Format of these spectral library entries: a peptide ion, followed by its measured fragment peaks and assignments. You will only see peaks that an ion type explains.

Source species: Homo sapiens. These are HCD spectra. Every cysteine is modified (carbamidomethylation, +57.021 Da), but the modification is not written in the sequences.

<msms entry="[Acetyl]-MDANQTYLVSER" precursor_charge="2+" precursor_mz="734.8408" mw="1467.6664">
<mass>136.076 146.063 159.076 174.058 175.119 187.072 243.109 289.085 301.115 304.162 332.128 360.122 391.194 474.168 490.263 602.225 603.346 685.260 703.273 766.409 848.326 867.457 977.501 978.498 995.514 1092.530 1109.559 1180.590 1278.603</mass>
<RelativeIntensity>7 23 10 48 28 13 9 72 15 11 10 25 100 10 47 19 55 23 10 79 11 81 8 16 43 18 45 10 7</RelativeIntensity>
<annotation>"immonium Y" "a1" "int. DA-CO" "b1" "y1" "int. DA" "int. NQ" "b2" "int. DAN" "y2" "a3" "b3" "y3" "b4" "y4" "b5" "y5" "b6-H2O" "b6" "y6" "b7-H2O" "y7" "y8-H2O" "y8-NH3" "y8" "y9-NH3" "y9" "y10" "y11-NH3"</annotation>
</msms>
Probability: 99%

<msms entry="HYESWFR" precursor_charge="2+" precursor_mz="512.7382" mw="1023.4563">
<mass>110.072 120.081 136.076 158.093 159.092 175.120 273.135 301.130 305.160 322.187 380.147 412.162 430.171 491.239 508.268 595.302 706.331 724.343 887.406</mass>
<RelativeIntensity>100 16 6 3 6 14 43 41 7 2 2 11 2 2 2 31 7 81 98</RelativeIntensity>
<annotation>"immonium H" "immonium F" "immonium Y" "y1-NH3" "immonium W" "y1" "a2" "b2" "y2-NH3" "y2" "int. YES" "b3-H2O" "b3" "y3-NH3" "y3" "y4" "y5-H2O" "y5" "y6"</annotation>
</msms>
Probability: 99%